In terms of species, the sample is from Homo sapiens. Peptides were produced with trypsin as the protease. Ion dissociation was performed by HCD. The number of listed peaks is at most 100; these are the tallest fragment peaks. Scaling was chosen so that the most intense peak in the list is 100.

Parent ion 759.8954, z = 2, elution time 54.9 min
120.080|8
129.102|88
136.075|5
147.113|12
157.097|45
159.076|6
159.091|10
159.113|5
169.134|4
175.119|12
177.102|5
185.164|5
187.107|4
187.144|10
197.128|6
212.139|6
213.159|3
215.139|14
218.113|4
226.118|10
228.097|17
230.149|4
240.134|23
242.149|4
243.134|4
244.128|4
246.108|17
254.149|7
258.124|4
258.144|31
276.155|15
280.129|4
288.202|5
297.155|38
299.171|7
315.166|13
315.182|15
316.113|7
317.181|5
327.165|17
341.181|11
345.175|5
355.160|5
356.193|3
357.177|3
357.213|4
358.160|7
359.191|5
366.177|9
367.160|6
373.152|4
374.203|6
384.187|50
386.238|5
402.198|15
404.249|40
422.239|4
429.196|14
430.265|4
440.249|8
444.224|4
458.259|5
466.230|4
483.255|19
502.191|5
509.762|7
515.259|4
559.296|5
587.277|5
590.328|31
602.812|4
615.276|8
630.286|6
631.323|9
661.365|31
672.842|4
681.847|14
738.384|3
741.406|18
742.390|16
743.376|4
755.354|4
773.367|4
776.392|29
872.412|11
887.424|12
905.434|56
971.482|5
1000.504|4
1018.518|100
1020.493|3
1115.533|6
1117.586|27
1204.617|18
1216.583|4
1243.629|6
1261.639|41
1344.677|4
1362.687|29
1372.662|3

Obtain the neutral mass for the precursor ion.
Take the m/z, subtract 1.00728, multiply what remains by 2, and you get 1517.776 Da.

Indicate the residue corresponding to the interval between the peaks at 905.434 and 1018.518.
The observed gap, 113.084, agrees with the residue mass of leucine or isoleucine (L/I), 113.084.

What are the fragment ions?
147.11 → y1
276.16 → y2
404.25 → y3
590.33 → y4
661.37 → y5
776.39 → y6
905.43 → y7
1018.52 → y8
509.76 → y8++
1117.59 → y9
559.30 → y9++
1204.62 → y10
602.81 → y10++
1261.64 → y11
631.32 → y11++
1362.69 → y12
681.85 → y12++
157.10 → b1
258.14 → b2
315.17 → b3
402.20 → b4
1115.53 → b10
1243.63 → b11
1372.66 → b12
386.24 → y3-H2O
887.42 → y7-H2O
1000.50 → y8-H2O
1344.68 → y12-H2O
672.84 → y12-H2O++
240.13 → b2-H2O
297.16 → b3-H2O
384.19 → b4-H2O
483.26 → b5-H2O
129.10 → a1
230.15 → a2
374.20 → a4
159.08 → internal-TG
159.11 → internal-SV-CO
185.16 → internal-VL-CO
187.11 → internal-SV
213.16 → internal-VL
215.14 → internal-LE-CO
226.12 → internal-GSV-H2O
228.10 → internal-TGS-H2O
243.13 → internal-LE
244.13 → internal-GSV
246.11 → internal-TGS
258.12 → internal-AW
315.18 → internal-WK
316.11 → internal-EDA
345.18 → internal-TGSV
357.21 → internal-GSVL
358.16 → internal-LED
373.15 → internal-DAW
429.20 → internal-LEDA
444.22 → internal-WKE
502.19 → internal-EDAW
515.26 → internal-AWKE
159.09 → Imm-W

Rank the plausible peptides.
[Carbamyl]-LTGSVLEDAWKEK
Reliability: confident, 99%
Alternatives: none found

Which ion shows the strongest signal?
m/z 1018.518: y8, the last 8 residues (LEDAWKEK), charge 1+.

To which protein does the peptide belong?
Polyadenylate-binding protein-interacting protein 1 (PAIP1, Q9H074), residues 325 to 337.